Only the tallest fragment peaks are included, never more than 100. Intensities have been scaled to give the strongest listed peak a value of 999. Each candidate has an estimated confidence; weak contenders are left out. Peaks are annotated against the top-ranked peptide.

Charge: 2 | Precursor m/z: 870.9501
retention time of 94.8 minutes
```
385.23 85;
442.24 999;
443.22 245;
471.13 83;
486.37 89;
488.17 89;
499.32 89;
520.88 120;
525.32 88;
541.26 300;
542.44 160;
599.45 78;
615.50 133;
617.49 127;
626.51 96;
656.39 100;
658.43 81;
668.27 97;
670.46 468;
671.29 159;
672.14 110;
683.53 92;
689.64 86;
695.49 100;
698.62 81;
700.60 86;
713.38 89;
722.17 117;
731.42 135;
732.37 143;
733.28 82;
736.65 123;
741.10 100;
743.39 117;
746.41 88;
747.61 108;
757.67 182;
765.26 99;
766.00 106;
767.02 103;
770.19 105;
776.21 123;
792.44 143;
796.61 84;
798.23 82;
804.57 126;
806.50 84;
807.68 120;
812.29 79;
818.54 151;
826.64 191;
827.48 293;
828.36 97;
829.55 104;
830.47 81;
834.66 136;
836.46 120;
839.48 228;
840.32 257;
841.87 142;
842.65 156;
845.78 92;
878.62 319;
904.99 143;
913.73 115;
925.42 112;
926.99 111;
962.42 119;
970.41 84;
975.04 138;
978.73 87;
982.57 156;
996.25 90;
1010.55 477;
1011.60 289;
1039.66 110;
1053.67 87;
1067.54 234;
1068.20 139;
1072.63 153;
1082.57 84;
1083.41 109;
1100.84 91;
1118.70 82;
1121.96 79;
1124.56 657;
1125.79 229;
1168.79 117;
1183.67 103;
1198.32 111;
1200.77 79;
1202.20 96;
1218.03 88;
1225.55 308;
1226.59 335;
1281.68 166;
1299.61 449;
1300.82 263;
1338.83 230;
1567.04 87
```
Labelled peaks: 442.24 is y4 | 541.26 is y5 +V | 670.46 is y6 +E | 1010.55 is y9 +PGW | 1067.54 is y10 +G | 1124.56 is y11 +G | 1225.55 is y12 +T | 1338.83 is y13 +L | 731.42 is b8 | 1200.77 is b12 | 1299.61 is b13 +V | 385.23 is b4-H2O | 599.45 is b6-H2O | 656.39 is b7-H2O | 713.38 is b8-H2O | 1281.68 is b13-H2O | 488.17 is a5 | 443.22 is y4 M+1 | 671.29 is y6 M+1 | 1011.60 is y9 M+1
Proposed peptide: DSTVLTGGPGWEVPLGR
P(correct): 99%
Close rivals: none in contention
Formula: C77H121N21O25; Theoretical neutral mass: 1739.8842 Da; Matched intensity: 36%; Neutral mass: 1739.886 Da

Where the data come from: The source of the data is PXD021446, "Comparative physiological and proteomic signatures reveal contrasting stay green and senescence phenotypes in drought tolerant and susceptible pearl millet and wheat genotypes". Species in the dataset: Triticum aestivum and [Pennisetum] glaucum subsp. monodii. The proteins underwent trypsin digestion. The fragmentation method was CID, and the measurements were made on LTQ Orbitrap Elite. Fragment m/z values are accurate only to about 0.5.